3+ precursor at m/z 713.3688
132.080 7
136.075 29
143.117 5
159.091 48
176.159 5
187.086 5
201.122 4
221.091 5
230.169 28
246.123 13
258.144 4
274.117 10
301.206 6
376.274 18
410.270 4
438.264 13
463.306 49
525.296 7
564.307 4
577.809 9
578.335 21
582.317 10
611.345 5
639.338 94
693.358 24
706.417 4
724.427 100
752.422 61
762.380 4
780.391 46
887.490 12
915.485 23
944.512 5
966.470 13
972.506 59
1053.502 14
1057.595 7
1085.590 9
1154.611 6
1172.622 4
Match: [TMT6plex]-AHSGGIYGLSWSDDSK[TMT6plex]
Conf.: very high, 99%
Cleavages seen: 15 of 15
Source protein: Actin-interacting protein 1 (NEMVEDRAFT_v1g164461, A7RZB4)
Protein positions: 236-251
Order not fixed by the main ion series: none
Assigned peaks: 724.427 a6, 639.338 b5, 752.422 b6, 972.506 b8, 463.306 y2, 159.091 immonium W, 780.391 y5, 136.075 immonium Y, 230.169 whole tag, 693.358 y4, 915.485 b7, 578.335 y3, 376.274 y1, 1053.502 y7, 438.264 b2, 966.470 y6, 246.123 int SW-CO, 887.490 a7, 582.317 b4, 274.117 int SW, 577.809 b10-H2O++, 1085.590 b9, 525.296 b3, 1057.595 a9, 301.206 b1, 1154.611 b10-H2O, 221.091 int YG, 611.345 a5, 944.512 a8, 1172.622 b10, 258.144 int GLS, 762.380 y5-H2O, 564.307 b4-H2O, 410.270 a2, 201.122 int LS

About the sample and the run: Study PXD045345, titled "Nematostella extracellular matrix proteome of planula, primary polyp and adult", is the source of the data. The sample was sourced from Nematostella vectensis. Conditions of this sample: material: decellularized mesoglea (extracellular matrix). The protease used was trypsin. The spectra were recorded on Q Exactive.